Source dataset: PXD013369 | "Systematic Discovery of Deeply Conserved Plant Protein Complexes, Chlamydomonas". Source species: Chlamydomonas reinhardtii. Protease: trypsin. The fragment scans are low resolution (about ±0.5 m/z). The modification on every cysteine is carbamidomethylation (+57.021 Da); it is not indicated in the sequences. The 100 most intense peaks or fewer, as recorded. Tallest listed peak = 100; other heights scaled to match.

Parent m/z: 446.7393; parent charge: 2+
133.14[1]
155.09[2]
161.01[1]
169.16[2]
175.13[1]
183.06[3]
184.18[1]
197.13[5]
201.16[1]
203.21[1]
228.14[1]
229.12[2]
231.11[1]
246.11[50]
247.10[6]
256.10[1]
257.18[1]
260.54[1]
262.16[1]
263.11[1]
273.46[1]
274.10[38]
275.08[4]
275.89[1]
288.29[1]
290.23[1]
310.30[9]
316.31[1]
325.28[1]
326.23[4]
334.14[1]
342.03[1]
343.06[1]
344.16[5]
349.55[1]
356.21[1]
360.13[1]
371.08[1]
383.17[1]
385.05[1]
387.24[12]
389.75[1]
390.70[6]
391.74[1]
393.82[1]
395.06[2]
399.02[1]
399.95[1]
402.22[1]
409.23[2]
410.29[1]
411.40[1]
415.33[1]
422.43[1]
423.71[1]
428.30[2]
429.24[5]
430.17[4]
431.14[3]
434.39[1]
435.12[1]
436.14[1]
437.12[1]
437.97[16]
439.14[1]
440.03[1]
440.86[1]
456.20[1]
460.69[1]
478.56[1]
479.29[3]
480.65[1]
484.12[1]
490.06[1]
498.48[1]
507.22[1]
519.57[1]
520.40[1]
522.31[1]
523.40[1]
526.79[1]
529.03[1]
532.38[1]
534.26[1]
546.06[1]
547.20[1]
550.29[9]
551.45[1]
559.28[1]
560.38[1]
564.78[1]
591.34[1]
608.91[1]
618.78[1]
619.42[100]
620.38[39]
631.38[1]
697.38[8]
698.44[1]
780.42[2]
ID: CIPIFSR (0.50)
Peak annotations:
619.42  y(5)
246.11  a(2)
620.38  y(5) M+1
274.10  b(2)
437.97  prec-H2O++
310.30  y(5)++